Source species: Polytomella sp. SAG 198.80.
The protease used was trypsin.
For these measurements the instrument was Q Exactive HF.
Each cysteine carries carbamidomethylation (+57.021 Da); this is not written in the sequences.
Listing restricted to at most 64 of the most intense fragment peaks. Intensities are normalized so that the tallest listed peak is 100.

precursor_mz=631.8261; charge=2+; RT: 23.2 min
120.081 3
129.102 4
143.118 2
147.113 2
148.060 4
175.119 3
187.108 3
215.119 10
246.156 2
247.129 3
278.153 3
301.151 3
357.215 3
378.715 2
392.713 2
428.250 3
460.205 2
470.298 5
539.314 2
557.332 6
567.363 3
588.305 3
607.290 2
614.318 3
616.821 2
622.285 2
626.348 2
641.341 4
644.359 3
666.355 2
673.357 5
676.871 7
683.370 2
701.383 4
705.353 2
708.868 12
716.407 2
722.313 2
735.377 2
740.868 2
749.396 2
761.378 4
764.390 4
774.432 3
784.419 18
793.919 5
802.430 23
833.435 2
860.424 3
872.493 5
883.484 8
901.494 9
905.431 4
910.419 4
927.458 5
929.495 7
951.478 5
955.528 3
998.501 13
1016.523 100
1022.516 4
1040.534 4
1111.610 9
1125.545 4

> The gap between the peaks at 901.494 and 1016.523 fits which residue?
The spacing of 115.029 matches aspartate (D), whose residue mass is 115.027.

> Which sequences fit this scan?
{"KLDLSSGTVDVE": "99%"}

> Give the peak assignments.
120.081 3 unassigned
129.102 4 unassigned
143.118 2 unassigned
147.113 2 unassigned
148.060 4 y(1)
175.119 3 unassigned
187.108 3 unassigned
215.119 10 unassigned
246.156 2 unassigned
247.129 3 y(2)
278.153 3 unassigned
301.151 3 unassigned
357.215 3 b(3)
378.715 2 unassigned
392.713 2 b(8)-H2O 2+
428.250 3 unassigned
460.205 2 unassigned
470.298 5 b(4)
539.314 2 b(5)-H2O
557.332 6 b(5)
567.363 3 unassigned
588.305 3 unassigned
607.290 2 unassigned
614.318 3 unassigned
616.821 2 unassigned
622.285 2 unassigned
626.348 2 b(6)-H2O
641.341 4 unassigned
644.359 3 b(6)
666.355 2 unassigned
673.357 5 unassigned
676.871 7 unassigned
683.370 2 b(7)-H2O
701.383 4 b(7)
705.353 2 unassigned
708.868 12 unassigned
716.407 2 unassigned
722.313 2 unassigned
735.377 2 unassigned
740.868 2 unassigned
749.396 2 unassigned
761.378 4 unassigned
764.390 4 unassigned
774.432 3 a(8)
784.419 18 b(8)-H2O
793.919 5 unassigned
802.430 23 b(8)
833.435 2 unassigned
860.424 3 unassigned
872.493 5 unassigned
883.484 8 b(9)-H2O
901.494 9 b(9)
905.431 4 unassigned
910.419 4 unassigned
927.458 5 unassigned
929.495 7 unassigned
951.478 5 unassigned
955.528 3 unassigned
998.501 13 unassigned
1016.523 100 b(10)
1022.516 4 unassigned
1040.534 4 unassigned
1111.610 9 unassigned
1125.545 4 unassigned

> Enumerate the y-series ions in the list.
y1 and y2.

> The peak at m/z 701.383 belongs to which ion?
m/z 701.383 is labelled b(7), which refers to the first 7 residues (KLDLSSG), charge 1+.

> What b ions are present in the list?
b3, b4, b5, b6, b7, b8, b9 and b10.